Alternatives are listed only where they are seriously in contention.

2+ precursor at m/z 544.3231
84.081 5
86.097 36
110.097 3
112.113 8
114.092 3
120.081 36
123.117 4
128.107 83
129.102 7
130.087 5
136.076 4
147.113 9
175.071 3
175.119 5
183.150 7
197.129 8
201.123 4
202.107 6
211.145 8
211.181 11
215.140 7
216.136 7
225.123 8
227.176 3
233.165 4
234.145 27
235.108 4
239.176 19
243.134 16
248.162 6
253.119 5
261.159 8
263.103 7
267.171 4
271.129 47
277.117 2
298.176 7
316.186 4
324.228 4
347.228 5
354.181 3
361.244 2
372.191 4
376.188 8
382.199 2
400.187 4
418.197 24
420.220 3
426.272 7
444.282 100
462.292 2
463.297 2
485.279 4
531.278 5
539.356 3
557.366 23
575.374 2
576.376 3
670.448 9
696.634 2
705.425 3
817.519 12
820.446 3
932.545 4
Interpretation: [Acetyl]-LDFLIPLSK
Probability: 0.85
Also possible: something unlisted - 0.15
PTMs: acetylation on the N-terminus | Calculated monoisotopic mass: 1086.6325 Da | Precursor error: -0.8 ppm | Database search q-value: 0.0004 | Species: Mus musculus | Neutral mass: 1086.632 Da | Stretches of unproven order: none
Fragment matches:
immonium K-NH3 84.081
immonium L/I 86.097
immonium F 120.081
a1 128.107
y1-H2O 129.102
y1-NH3 130.087
y1 147.113
int(IP-CO) 183.150
int(LS) 201.123
int(IP) 211.145
y2-H2O 216.136
int(LI) 227.176
int(FL-CO) 233.165
y2 234.145
int(DF-CO) 235.108
a2 243.134
b2-H2O 253.119
int(FL) 261.159
int(DF) 263.103
b2 271.129
int(PLS) 298.176
int(LIP) 324.228
y3 347.228
int(DFL) 376.188
b3-H2O 400.187
b3 418.197
y4-H2O 426.272
y4 444.282
b4 531.278
y5-H2O 539.356
y5 557.366
y6 670.448
y7 817.519
y8 932.545

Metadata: Organism(s): Mus musculus. Jejunum enterocyte lysates (Triton X-100/NP40); lactose-agarose pull-down with on-bead trypsin/LysC digestion, or Gal3-His Ni-NTA pull-down, SDS-PAGE band, in-gel digestion, StageTip desalting; nanoLC-MS/MS on Q Exactive HF-X or Orbitrap Fusion. Protease: trypsin. Fragmentation: HCD.